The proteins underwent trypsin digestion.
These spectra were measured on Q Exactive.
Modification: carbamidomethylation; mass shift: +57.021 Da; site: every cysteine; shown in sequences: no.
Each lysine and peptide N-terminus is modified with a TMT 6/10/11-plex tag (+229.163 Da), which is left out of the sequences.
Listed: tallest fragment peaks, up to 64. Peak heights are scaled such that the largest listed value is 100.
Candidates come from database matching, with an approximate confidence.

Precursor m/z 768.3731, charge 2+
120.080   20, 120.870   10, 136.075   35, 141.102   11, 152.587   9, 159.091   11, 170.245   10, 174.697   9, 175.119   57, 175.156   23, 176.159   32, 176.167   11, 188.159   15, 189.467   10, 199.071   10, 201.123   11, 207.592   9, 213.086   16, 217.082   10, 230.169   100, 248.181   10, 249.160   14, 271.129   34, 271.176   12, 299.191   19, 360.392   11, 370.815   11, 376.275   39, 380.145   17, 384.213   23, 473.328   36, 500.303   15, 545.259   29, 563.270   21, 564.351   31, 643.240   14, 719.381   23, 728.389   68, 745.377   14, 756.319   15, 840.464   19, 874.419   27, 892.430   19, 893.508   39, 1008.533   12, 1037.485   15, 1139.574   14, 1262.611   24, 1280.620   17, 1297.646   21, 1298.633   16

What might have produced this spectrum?
S[+79.9663]MDLSEYIIR (prob. 0.99)

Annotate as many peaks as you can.
* 136.075 = imm. Y
* 175.119 = y1
* 230.169 = cleaved tag
* 271.176 = y2-17
* 380.145 = SEY internal
* 545.259 = b3-98
* 564.351 = y4
* 643.240 = b3
* 719.381 = parent-98^2
* 745.377 = b5-98
* 756.319 = b4
* 874.419 = b6-98
* 893.508 = y7
* 1008.533 = y8
* 1037.485 = b7-98
* 1139.574 = y9

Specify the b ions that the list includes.
b3 and b4.

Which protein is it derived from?
RNA cytidine acetyltransferase (NAT10, Q9H0A0), residues 957 to 966.

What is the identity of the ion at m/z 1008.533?
At m/z 1008.533: y8, corresponding to the last 8 residues (DLSEYIIR), charge 1+.

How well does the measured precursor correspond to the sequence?
The error is +0.7 ppm relative to the theoretical m/z of 768.3725.